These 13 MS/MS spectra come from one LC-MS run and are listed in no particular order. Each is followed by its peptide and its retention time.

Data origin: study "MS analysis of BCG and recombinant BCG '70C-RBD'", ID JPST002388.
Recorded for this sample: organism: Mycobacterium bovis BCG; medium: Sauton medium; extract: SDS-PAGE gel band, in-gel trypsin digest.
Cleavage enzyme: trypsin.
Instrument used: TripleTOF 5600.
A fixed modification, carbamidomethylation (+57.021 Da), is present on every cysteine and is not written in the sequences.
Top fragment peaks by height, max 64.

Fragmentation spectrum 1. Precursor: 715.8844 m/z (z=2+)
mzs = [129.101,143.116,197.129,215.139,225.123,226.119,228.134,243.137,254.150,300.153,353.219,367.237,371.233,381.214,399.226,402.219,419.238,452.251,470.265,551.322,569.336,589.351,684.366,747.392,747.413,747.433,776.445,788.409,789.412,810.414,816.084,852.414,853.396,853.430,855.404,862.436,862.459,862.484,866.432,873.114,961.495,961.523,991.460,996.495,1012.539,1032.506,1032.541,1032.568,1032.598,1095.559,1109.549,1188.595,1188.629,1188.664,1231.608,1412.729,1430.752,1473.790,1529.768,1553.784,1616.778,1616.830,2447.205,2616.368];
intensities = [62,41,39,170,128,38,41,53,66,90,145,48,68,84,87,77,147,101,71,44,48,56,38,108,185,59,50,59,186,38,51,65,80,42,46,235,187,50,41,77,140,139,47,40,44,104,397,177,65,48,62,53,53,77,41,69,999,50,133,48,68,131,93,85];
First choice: ELGVAVDGTGLPFR [0.99]
Identified fragments: 215.14 (a2) | 225.12 (b2-H2O) | 228.13 (int(GVA)) | 243.14 (b2) | 300.15 (b3) | 371.23 (a4) | 381.21 (b4-H2O) | 399.23 (b4) | 402.22 (y3-NH3) | 419.24 (y3) | 452.25 (b5-H2O) | 470.27 (b5) | 551.32 (b6-H2O) | 569.34 (b6) | 589.35 (y5) | 684.37 (b7) | 747.41 (y7) | 862.44 (y8) | 961.52 (y9) | 1012.54 (b11) | 1032.54 (y10) | 1188.63 (y12)
RT: 22.6 min

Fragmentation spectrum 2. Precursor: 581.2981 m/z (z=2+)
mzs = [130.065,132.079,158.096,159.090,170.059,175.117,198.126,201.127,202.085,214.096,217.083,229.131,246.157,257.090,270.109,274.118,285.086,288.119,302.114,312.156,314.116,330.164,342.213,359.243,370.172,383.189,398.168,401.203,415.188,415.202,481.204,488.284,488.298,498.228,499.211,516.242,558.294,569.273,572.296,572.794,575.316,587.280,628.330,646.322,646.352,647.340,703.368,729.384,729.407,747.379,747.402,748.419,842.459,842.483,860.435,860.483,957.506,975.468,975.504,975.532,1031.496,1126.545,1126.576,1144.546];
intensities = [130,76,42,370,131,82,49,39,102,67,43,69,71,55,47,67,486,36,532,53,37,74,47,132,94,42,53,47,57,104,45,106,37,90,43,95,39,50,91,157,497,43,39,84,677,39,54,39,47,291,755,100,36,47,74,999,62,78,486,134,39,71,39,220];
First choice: WDLTASELAR [0.99]
Identified fragments: 159.09 (Imm-W) | 175.12 (y1) | 217.08 (int(SE)) | 229.13 (y2-NH3) | 246.16 (y2) | 270.11 (int(ASE-H2O)) | 274.12 (a2) | 288.12 (int(ASE)) | 302.11 (b2) | 312.16 (int(DLT-H2O)) | 330.16 (int(DLT)) | 342.21 (y3-NH3) | 359.24 (y3) | 401.20 (int(DLTA)) | 415.20 (b3) | 488.28 (y4) | 498.23 (b4-H2O) | 516.24 (b4) | 558.29 (y5-NH3) | 569.27 (b5-H2O) | 572.30 (precursor-H2O²⁺) | 572.79 (precursor-NH3²⁺) | 575.32 (y5) | 587.28 (b5) | 646.35 (y6) | 729.38 (y7-H2O) | 747.40 (y7) | 842.48 (y8-H2O) | 860.48 (y8) | 957.51 (y9-H2O) | 975.50 (y9)
RT: 20.5 min

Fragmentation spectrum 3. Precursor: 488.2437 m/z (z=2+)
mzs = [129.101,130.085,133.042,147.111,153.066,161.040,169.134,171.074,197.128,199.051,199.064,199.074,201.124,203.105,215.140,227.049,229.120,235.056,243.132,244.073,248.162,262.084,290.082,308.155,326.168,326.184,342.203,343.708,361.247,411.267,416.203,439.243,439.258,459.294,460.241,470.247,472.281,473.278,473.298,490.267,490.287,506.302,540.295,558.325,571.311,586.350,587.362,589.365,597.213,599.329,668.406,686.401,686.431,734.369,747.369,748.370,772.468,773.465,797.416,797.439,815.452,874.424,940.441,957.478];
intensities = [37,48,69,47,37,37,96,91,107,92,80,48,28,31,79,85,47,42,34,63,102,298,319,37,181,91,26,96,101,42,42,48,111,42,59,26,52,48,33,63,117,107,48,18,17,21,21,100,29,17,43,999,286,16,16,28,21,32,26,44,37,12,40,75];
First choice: CEPVELTK [0.99]
Identified fragments: 129.10 (y1-H2O) | 130.09 (y1-NH3) | 133.04 (a1) | 147.11 (y1) | 169.13 (int(PV-CO)) | 197.13 (int(PV)) | 201.12 (int(VE-CO)) | 215.14 (int(LT)) | 229.12 (int(VE)) | 243.13 (int(EL)) | 248.16 (y2) | 262.08 (a2) | 290.08 (b2) | 342.20 (int(VEL)) | 343.71 (y6²⁺) | 361.25 (y3) | 439.26 (int(PVEL)) | 472.28 (y4-H2O) | 490.29 (y4) | 589.37 (y5) | 668.41 (y6-H2O) | 686.40 (y6) | 797.44 (y7-H2O) | 815.45 (y7)
RT: 14.2 min

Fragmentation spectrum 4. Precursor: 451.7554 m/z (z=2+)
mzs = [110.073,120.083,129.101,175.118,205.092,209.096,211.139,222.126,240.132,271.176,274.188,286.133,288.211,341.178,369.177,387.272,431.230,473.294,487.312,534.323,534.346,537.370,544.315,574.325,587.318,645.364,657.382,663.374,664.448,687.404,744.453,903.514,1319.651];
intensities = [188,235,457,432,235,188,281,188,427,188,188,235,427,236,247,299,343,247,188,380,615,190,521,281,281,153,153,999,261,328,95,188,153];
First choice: [Gln->pyro-Glu]-QKEFVLR [0.90]
Identified fragments: 120.08 (Imm-F) | 175.12 (y1) | 222.13 (b2-H2O) | 240.13 (b2) | 271.18 (y2-NH3) | 341.18 (a3) | 369.18 (b3) | 387.27 (y3) | 534.35 (y4) | 645.36 (y5-H2O) | 663.37 (y5)
RT: 14.5 min

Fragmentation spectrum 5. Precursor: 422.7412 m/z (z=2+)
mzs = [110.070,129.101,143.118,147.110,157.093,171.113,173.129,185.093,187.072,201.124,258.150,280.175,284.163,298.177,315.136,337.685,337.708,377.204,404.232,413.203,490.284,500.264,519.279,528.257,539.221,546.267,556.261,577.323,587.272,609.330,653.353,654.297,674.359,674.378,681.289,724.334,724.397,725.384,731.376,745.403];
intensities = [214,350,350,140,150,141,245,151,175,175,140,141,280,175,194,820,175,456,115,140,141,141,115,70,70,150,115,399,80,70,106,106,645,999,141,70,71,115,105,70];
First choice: VAPSITEK [0.99]
Identified fragments: 129.10 (y1-H2O) | 143.12 (a2) | 147.11 (y1) | 171.11 (b2) | 173.13 (int(SI-CO)) | 185.09 (int(PS)) | 201.12 (int(SI)) | 258.15 (y2-H2O) | 298.18 (int(PSI)) | 337.69 (y6²⁺) | 377.20 (y3) | 490.28 (y4) | 577.32 (y5) | 674.38 (y6) | 745.40 (y7)
RT: 12.4 min

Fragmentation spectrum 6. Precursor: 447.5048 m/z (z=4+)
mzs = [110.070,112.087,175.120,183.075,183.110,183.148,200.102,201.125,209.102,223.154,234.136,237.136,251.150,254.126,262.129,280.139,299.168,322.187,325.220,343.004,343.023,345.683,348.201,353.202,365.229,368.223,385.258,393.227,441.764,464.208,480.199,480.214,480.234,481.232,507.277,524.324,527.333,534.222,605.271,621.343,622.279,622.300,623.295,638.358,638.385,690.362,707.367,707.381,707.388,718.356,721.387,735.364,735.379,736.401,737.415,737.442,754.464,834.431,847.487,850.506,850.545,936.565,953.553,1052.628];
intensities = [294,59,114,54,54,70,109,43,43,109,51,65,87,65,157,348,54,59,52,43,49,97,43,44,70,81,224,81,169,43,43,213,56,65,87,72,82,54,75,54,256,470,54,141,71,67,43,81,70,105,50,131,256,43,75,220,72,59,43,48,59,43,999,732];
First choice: AAHLNDLVAQVNRPLR [0.99]
Identified fragments: 110.07 (Imm-H) | 112.09 (Imm-R-NH3) | 175.12 (y1) | 200.10 (int(AQ)) | 209.10 (int(AH)) | 223.15 (int(HL-CO)) | 251.15 (int(HL)) | 262.13 (b3-H2O) | 280.14 (b3) | 322.19 (int(AHL)) | 365.23 (a4) | 368.22 (y3-NH3) | 385.26 (y3) | 393.23 (b4) | 441.76 (y7²⁺) | 507.28 (b5) | 524.32 (y4-NH3) | 605.27 (b6-NH3) | 622.30 (b6) | 638.39 (y5-NH3) | 707.38 (a7) | 718.36 (b7-NH3) | 735.38 (b7) | 737.44 (y6-NH3) | 754.46 (y6) | 834.43 (b8) | 953.55 (y8) | 1052.63 (y9)
RT: 18.3 min

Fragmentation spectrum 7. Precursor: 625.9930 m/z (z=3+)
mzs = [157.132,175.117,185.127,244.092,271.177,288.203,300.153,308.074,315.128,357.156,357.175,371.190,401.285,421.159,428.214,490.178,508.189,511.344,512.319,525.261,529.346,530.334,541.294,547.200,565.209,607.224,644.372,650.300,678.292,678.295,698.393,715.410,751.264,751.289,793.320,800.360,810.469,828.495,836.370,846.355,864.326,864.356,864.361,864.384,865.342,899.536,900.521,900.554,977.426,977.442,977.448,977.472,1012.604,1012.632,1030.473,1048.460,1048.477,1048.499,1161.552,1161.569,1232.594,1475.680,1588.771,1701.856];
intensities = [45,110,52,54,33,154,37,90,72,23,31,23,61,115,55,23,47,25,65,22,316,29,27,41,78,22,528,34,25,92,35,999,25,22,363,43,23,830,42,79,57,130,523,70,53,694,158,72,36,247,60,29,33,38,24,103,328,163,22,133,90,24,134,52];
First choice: M[Oxidation]CLSGIDAIALADQLIR [0.99]
Identified fragments: 157.13 (int(AI-CO)) | 175.12 (y1) | 185.13 (int(AI)) | 244.09 (int(DQ)) | 271.18 (y2-NH3) | 288.20 (y2) | 300.15 (int(IDA)) | 308.07 (b2) | 315.13 (int(ADQ)) | 357.16 (b3-CH4SO) | 357.18 (int(DQL)) | 371.19 (int(DAIA)) | 401.29 (y3) | 421.16 (b3) | 428.21 (int(LADQ)) | 490.18 (b4-H2O) | 508.19 (b4) | 512.32 (y4-NH3) | 529.35 (y4) | 547.20 (b5-H2O) | 565.21 (b5) | 644.37 (y5) | 650.30 (a6) | 678.30 (b6) | 698.39 (y6-NH3) | 715.41 (y6) | 793.32 (b7) | 800.36 (b8-CH4SO) | 810.47 (y7-H2O) | 828.50 (y7) | 836.37 (a8) | 846.36 (b8-H2O) | 864.36 (b8) | 899.54 (y8) | 977.44 (b9) | 1012.60 (y9) | 1030.47 (b10-H2O) | 1048.48 (b10) | 1161.57 (b11) | 1232.59 (b12) | 1475.68 (b14) | 1588.77 (b15) | 1701.86 (b16)
RT: 26.5 min

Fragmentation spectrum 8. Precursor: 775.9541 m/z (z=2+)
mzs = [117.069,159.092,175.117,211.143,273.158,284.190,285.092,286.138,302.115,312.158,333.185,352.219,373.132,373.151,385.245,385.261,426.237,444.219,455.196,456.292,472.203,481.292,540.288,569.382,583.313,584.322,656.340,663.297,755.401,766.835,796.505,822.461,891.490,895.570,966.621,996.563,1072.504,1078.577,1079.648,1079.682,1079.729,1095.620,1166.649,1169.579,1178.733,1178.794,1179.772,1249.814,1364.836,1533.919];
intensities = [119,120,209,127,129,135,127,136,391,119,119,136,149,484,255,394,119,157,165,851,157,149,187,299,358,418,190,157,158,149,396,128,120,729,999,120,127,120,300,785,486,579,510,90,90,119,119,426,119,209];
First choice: WDAVLAVNLLAPLR [0.99]
Identified fragments: 159.09 (Imm-W) | 175.12 (y1) | 211.14 (int(PL)) | 286.14 (int(DAV)) | 302.12 (b2) | 373.15 (b3) | 385.26 (y3) | 456.29 (y4) | 569.38 (y5) | 656.34 (b6) | 755.40 (b7) | 796.51 (y7) | 895.57 (y8) | 966.62 (y9) | 1078.58 (b10-NH3) | 1079.68 (y10) | 1095.62 (b10) | 1166.65 (b11) | 1249.81 (y12) | 1364.84 (y13)
RT: 26.7 min

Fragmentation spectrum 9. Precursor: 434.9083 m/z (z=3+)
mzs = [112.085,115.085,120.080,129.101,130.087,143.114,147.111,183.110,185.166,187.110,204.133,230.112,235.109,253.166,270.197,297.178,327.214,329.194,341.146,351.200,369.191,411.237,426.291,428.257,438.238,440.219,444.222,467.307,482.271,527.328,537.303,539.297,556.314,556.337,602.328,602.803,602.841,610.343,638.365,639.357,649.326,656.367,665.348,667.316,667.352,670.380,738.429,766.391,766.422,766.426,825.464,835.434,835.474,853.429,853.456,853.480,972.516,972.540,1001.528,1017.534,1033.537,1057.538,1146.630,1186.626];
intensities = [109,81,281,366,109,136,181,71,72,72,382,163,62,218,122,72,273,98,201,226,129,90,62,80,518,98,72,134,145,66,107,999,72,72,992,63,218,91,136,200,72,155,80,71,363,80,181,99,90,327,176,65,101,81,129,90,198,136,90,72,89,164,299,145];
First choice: VGLRPDQVSFGK [0.99]
Identified fragments: 120.08 (Imm-F) | 129.10 (a2) | 130.09 (y1-NH3) | 147.11 (y1) | 187.11 (y2-NH3) | 204.13 (y2) | 253.17 (b5-H2O²⁺) | 327.21 (int(GLR)) | 341.15 (int(PDQ)) | 351.20 (y3) | 369.19 (int(RPD)) | 426.29 (b4) | 438.24 (y4) | 482.27 (int(LRPD)) | 537.30 (y5) | 602.33 (y11²⁺) | 638.37 (b6) | 738.43 (a7) | 766.42 (b7) | 1033.54 (y9) | 1146.63 (y10) | 1186.63 (y11-NH3)
RT: 16.9 min

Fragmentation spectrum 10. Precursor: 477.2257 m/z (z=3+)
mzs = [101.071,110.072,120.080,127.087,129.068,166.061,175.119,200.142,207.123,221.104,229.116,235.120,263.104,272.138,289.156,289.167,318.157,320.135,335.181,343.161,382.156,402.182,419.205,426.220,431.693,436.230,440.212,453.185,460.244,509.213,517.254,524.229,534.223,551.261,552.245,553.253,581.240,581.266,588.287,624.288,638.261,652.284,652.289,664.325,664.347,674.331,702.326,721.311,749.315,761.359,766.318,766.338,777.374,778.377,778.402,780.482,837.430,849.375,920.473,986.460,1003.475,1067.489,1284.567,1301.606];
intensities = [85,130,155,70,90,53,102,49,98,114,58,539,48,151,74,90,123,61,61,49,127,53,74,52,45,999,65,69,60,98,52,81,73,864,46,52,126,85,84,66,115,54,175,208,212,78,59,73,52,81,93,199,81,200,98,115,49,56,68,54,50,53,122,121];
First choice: GAPHM[Oxidation]AANLDFNR [0.99]
Identified fragments: 101.07 (a2) | 110.07 (Imm-H) | 120.08 (Imm-F) | 129.07 (b2) | 175.12 (y1) | 207.12 (int(PH-CO)) | 235.12 (int(PH)) | 263.10 (int(DF)) | 272.14 (y2-NH3) | 289.17 (y2) | 343.16 (int(NLD)) | 382.16 (int(PHM[Oxidation])) | 419.21 (y3-NH3) | 431.69 (b9-NH3²⁺) | 436.23 (y3) | 440.21 (b9²⁺) | 517.25 (b6-CH4SO) | 524.23 (int(PHM[Oxidation]AA)) | 534.22 (y4-NH3) | 551.26 (y4) | 553.25 (a6) | 581.24 (b6) | 588.29 (b7-CH4SO) | 652.29 (b7) | 664.35 (y5) | 749.32 (b8-NH3) | 761.36 (y6-NH3) | 766.34 (b8) | 778.38 (y6) | 920.47 (y8) | 1067.49 (y9) | 1284.57 (y11-NH3) | 1301.61 (y11)
RT: 14.8 min

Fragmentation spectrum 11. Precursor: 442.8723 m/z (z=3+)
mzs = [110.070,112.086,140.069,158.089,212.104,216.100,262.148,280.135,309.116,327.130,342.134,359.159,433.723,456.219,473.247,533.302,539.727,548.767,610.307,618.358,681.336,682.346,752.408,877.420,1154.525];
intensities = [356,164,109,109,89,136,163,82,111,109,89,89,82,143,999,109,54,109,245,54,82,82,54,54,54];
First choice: ETETNAAHPNSR [0.99]
Identified fragments: 110.07 (Imm-H) | 112.09 (Imm-R-NH3) | 212.10 (int(PN)) | 216.10 (int(TN)) | 262.15 (y2) | 342.13 (b3-H2O) | 433.72 (y8²⁺) | 456.22 (y4-NH3) | 473.25 (y4) | 548.77 (y10²⁺) | 610.31 (y5) | 681.34 (y6)
RT: 8.8 min

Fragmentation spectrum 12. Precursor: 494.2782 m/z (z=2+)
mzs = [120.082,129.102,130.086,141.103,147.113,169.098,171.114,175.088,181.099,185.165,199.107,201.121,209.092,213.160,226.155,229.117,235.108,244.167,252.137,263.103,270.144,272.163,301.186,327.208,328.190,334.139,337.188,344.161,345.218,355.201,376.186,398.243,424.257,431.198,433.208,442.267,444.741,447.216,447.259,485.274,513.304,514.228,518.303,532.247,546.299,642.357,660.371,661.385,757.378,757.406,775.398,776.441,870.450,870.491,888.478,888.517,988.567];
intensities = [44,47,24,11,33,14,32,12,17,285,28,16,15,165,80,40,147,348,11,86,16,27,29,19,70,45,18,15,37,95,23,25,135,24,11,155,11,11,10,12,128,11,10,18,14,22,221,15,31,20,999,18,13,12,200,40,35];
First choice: VLDFAPTPK [0.99]
Identified fragments: 120.08 (Imm-F) | 129.10 (y1-H2O) | 130.09 (y1-NH3) | 141.10 (int(AP-CO)) | 147.11 (y1) | 169.10 (int(AP)) | 171.11 (int(PT-CO)) | 181.10 (int(PT-H2O)) | 185.17 (a2) | 199.11 (int(PT)) | 213.16 (b2) | 226.16 (y2-H2O) | 229.12 (int(LD)) | 235.11 (int(DF-CO)) | 244.17 (y2) | 252.14 (int(APT-H2O)) | 263.10 (int(DF)) | 270.14 (int(APT)) | 327.21 (y3-H2O) | 328.19 (b3) | 334.14 (int(DFA)) | 345.22 (y3) | 376.19 (int(LDF)) | 424.26 (y4-H2O) | 442.27 (y4) | 444.74 (y8²⁺) | 485.27 (precursor-H2O²⁺) | 513.30 (y5) | 546.30 (b5) | 642.36 (y6-H2O) | 660.37 (y6) | 757.38 (y7-H2O) | 775.40 (y7) | 888.48 (y8)
RT: 18.1 min

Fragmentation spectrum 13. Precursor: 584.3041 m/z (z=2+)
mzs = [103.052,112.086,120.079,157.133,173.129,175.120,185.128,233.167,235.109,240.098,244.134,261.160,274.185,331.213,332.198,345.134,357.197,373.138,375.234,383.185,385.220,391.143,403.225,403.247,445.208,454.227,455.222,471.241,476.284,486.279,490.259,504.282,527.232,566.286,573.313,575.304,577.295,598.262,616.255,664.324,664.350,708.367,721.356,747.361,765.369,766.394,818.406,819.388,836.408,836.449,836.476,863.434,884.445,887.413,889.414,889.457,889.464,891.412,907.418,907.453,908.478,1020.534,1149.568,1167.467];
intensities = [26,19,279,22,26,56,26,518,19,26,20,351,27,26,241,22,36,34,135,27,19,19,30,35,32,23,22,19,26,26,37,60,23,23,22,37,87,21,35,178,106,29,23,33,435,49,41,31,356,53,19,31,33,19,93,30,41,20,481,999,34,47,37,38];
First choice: FLAATSSDTVR [0.99]
Identified fragments: 112.09 (Imm-R-NH3) | 120.08 (Imm-F) | 157.13 (int(LA-CO)) | 175.12 (y1) | 185.13 (int(LA)) | 233.17 (a2) | 261.16 (b2) | 274.19 (y2) | 332.20 (b3) | 375.23 (y3) | 383.19 (y7²⁺) | 385.22 (b4-H2O) | 391.14 (int(TSSD)) | 454.23 (y9²⁺) | 476.28 (a5) | 486.28 (b5-H2O) | 490.26 (y4) | 504.28 (b5) | 573.31 (b6-H2O) | 575.30 (precursor-H2O²⁺) | 577.30 (y5) | 664.32 (y6) | 747.36 (y7-H2O) | 765.37 (y7) | 818.41 (y8-H2O) | 819.39 (y8-NH3) | 836.41 (y8) | 907.45 (y9) | 1020.53 (y10)
RT: 15.3 min